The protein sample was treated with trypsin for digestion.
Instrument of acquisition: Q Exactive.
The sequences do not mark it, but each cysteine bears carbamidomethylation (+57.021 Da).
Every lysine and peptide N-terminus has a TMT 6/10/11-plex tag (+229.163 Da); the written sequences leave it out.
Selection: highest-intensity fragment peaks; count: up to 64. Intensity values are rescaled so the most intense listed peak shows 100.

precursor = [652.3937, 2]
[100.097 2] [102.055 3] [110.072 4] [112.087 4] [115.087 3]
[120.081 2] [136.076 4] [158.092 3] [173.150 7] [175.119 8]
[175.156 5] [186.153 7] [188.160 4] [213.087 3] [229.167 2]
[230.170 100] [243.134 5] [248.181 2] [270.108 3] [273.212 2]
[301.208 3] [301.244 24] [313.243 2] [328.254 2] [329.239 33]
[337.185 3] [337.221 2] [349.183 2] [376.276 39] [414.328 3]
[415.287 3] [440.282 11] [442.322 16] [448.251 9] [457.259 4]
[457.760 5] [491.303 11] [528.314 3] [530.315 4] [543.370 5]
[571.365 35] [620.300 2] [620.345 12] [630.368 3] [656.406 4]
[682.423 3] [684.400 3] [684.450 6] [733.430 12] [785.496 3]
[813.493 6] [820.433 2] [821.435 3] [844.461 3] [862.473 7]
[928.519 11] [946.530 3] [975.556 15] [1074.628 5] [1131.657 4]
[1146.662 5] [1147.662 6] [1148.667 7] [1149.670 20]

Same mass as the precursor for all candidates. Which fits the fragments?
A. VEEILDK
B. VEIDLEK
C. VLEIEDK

Answer: C

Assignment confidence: 99%
Ions assigned: 102.06: Imm-E, 230.17: tag ion, 243.13: int LE, 301.24: a1, 329.24: b1, 376.28: y1, 414.33: a2, 442.32: b2, 491.30: y2, 543.37: a3, 571.37: b3, 620.35: y3, 684.45: b4, 733.43: y4, 785.50: a5, 813.49: b5, 844.46: y5-H2O, 862.47: y5, 928.52: b6, 975.56: y6